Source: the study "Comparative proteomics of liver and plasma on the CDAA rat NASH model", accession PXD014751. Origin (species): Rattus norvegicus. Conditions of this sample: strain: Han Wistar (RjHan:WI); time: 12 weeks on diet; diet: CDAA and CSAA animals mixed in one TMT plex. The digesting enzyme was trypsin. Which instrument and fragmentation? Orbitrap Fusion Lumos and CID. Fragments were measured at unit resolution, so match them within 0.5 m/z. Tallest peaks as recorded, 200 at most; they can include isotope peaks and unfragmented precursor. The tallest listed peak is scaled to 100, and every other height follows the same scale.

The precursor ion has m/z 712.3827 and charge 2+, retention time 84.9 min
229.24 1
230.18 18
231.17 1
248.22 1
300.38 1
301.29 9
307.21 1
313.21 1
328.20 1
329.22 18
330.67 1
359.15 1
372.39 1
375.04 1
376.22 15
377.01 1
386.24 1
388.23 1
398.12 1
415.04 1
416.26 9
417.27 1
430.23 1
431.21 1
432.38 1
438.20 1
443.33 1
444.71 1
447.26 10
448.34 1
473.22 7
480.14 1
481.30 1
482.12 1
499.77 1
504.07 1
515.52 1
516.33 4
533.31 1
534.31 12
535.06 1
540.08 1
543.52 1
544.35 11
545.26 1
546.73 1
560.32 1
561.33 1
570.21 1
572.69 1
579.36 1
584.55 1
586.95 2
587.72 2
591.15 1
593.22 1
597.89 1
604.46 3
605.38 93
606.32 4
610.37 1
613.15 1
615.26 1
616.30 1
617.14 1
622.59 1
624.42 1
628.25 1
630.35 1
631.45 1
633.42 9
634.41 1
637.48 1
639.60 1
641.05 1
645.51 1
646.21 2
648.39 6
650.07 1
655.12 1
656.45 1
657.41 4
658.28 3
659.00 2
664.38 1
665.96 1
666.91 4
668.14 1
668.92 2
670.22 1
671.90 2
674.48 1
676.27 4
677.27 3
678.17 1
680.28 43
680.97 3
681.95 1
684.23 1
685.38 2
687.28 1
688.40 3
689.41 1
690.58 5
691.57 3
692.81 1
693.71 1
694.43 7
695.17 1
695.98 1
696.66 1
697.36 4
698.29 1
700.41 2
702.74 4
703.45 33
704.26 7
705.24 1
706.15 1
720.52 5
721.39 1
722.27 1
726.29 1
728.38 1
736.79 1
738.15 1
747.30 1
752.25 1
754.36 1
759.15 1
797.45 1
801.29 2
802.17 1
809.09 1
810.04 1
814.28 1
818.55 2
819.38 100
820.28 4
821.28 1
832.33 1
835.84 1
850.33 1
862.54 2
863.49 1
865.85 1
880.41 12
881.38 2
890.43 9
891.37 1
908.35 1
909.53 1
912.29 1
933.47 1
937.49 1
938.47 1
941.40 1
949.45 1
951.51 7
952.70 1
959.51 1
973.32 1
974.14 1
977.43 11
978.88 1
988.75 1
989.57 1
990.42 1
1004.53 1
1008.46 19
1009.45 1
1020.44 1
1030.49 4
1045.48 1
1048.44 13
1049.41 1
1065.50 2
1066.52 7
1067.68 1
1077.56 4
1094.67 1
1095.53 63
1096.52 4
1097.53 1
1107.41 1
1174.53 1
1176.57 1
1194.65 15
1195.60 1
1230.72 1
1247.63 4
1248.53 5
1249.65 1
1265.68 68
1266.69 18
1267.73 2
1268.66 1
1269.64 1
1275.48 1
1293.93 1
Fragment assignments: 301.29 a1, 329.22 b1, 376.22 y1, 416.26 b2, 417.27 b2 isotope, 447.26 y2, 448.34 y2 isotope, 473.22 b3, 534.31 y3, 544.35 b4, 545.26 b4 isotope, 605.38 y4, 606.32 y4 isotope, 676.27 a5, 703.45 parent-H2O++, 720.52 y5, 721.39 y5 isotope, 819.38 b6, 820.28 b6 isotope, 880.41 y6, 881.38 y6 isotope, 890.43 b7, 891.37 b7 isotope, 951.51 y7, 952.70 y7 isotope, 977.43 b8, 1008.46 y8, 1009.45 y8 isotope, 1030.49 b9-H2O, 1048.44 b9, 1049.41 b9 isotope, 1077.56 y9-H2O, 1095.53 y9, 1096.52 y9 isotope
Peptide: (tmt)-VSGAC(cam)DASAK(tmt)
Certainty: 99%
Modified residues: a TMT 6/10/11-plex tag on the N-terminus, carbamidomethylation on C5 and a TMT 6/10/11-plex tag on K10; Theoretical neutral mass: 1422.7543 Da; Precursor mass error: -2.4 ppm; Share of listed intensity explained: 58%; Backbone bonds with an ion: 9 of 9; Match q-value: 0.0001; Measured neutral mass: 1422.751 Da; Termini: one end was not made by the enzyme